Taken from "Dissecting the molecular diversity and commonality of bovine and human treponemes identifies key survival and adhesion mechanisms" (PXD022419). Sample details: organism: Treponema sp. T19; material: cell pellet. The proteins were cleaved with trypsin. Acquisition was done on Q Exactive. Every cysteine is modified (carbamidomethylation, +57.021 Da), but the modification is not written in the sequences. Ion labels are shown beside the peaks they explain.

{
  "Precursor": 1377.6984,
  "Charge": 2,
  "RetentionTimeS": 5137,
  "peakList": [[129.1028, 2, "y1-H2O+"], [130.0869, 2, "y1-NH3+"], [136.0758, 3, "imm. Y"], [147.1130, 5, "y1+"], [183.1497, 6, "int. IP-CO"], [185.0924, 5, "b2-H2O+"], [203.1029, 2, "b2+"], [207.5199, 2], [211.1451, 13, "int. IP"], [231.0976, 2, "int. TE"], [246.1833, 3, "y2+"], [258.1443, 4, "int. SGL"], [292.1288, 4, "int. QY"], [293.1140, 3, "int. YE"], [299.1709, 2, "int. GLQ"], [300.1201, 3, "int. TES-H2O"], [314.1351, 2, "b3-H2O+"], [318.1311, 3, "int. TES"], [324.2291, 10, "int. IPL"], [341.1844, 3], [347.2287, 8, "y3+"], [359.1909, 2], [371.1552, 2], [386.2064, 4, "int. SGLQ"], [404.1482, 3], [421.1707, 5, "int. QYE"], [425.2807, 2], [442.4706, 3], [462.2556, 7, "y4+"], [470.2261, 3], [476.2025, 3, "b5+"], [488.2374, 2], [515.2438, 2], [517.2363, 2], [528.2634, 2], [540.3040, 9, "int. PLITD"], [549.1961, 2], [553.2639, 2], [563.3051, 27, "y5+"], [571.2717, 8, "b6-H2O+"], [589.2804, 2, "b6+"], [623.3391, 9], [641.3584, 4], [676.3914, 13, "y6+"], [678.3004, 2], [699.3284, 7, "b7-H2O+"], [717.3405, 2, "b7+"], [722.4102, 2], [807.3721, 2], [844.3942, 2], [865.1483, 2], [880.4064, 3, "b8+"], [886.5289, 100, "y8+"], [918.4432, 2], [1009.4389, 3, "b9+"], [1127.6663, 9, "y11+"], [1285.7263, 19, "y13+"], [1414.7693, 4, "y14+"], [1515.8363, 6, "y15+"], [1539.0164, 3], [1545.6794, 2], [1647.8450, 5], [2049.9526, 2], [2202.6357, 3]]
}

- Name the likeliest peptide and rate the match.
  TTESGLQYEVMTEGTGAIPLITDTVK
Estimated probability: 99%

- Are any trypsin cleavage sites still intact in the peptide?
  Zero missed sites.

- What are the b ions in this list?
  b2, b5, b6, b7, b8 and b9.

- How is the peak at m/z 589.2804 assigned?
  The peak at m/z 589.2804 is b6+: the first 6 residues (TTESGL), charge 1+.